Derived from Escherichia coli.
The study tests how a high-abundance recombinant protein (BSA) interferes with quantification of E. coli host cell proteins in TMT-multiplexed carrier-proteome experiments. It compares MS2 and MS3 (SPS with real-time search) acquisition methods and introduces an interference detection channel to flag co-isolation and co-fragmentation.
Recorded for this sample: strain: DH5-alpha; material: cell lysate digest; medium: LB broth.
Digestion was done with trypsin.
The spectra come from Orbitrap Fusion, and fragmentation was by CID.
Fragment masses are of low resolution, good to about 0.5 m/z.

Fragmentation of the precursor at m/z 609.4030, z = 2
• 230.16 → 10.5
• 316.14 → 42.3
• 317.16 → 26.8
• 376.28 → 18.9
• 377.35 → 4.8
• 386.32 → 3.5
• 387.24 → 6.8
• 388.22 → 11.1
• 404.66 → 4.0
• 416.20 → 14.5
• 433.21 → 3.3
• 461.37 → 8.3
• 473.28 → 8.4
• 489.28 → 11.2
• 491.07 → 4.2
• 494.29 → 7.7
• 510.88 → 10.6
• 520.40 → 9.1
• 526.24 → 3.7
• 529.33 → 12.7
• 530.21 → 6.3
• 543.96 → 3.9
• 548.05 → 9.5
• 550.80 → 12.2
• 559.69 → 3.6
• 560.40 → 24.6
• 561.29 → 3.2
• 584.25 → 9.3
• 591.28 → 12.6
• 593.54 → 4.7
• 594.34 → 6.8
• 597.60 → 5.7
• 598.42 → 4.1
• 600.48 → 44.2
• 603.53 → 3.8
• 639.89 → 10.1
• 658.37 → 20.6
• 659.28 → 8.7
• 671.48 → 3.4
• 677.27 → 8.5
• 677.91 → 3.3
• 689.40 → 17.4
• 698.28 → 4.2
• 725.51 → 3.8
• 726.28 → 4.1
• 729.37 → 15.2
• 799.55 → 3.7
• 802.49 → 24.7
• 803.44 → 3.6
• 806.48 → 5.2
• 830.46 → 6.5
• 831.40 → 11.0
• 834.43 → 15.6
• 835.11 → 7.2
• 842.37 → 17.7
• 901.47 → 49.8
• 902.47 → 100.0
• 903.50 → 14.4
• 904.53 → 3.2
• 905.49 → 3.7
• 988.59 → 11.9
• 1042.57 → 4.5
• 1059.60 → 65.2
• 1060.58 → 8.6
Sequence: [TMT6plex]-SVIEALK[TMT6plex]
Est. probability: 99%
Alternative assignments: none
Modified residues: a TMT 6/10/11-plex tag on the N-terminus and a TMT 6/10/11-plex tag on K7
Monoisotopic mass: 1216.7797 Da
Precursor mass error: +9.7 ppm
Cleavages seen: 6 of 6
Protein: CTP synthase (pyrG, P0A7E7)
Taxon: Escherichia coli
Measured neutral mass: 1216.791 Da
Fragment assignments: 901.47 y6, 600.48 precursor-H2O²⁺, 317.16 b1, 802.49 y5, 560.40 y3, 658.37 b4, 376.28 y1, 842.37 b6, 689.40 y4, 729.37 b5, 416.20 b2, 529.33 b3, 489.28 y2, 388.22 a2, 659.28 b4 M+1, 377.35 y1 M+1, 803.44 y5 M+1, 671.48 y4-H2O, 561.29 y3 M+1